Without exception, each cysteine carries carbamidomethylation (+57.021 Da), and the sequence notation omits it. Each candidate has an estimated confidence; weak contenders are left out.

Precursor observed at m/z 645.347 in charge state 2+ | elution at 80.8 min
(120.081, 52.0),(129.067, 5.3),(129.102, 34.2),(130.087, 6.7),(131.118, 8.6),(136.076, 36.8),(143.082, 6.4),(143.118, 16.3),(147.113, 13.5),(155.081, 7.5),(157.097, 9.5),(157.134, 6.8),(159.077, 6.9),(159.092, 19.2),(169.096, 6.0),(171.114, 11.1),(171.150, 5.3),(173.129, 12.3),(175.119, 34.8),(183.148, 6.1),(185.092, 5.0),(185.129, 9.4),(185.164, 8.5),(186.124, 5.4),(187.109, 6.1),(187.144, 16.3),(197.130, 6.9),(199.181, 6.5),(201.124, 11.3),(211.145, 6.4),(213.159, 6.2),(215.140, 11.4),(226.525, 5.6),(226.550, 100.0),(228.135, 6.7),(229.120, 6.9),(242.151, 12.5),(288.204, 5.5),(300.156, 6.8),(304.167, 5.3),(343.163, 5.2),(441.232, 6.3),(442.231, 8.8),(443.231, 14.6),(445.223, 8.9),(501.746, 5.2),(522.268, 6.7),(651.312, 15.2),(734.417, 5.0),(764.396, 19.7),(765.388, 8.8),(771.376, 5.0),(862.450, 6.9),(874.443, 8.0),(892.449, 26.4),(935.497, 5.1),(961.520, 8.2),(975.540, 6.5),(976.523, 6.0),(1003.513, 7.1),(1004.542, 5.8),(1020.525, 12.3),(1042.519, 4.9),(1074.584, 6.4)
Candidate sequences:
1. GVLQQLEAFER (very high)
Mods: none; Formula: C57H92N16O18; Calculated mass: 1288.6776 Da; Cleavages seen: 8 of 10; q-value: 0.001; Order taken from the database: G1-V2, A8-F9
Interpreted peaks: F immonium 120.081; y1+ 175.119; a2+ 129.102; y7+ 892.449; y6+ 764.396; y5+ 651.312; y8+ 1020.525; b2+ 157.097; int. QLEA 442.231; y7-H2O+ 874.443; y4+ 522.268; y2+ 304.167; y8-H2O++ 501.746

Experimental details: Proteins run on SDS-PAGE (short or long migration), excised from a single band, with or without cysteine reduction/alkylation, trypsin digestion; Orbitrap Exploris 480 data-dependent acquisition. Experimental condition: material: tomb wall material. Proteins were subjected to digestion with trypsin. Acquired on Orbitrap Exploris 480.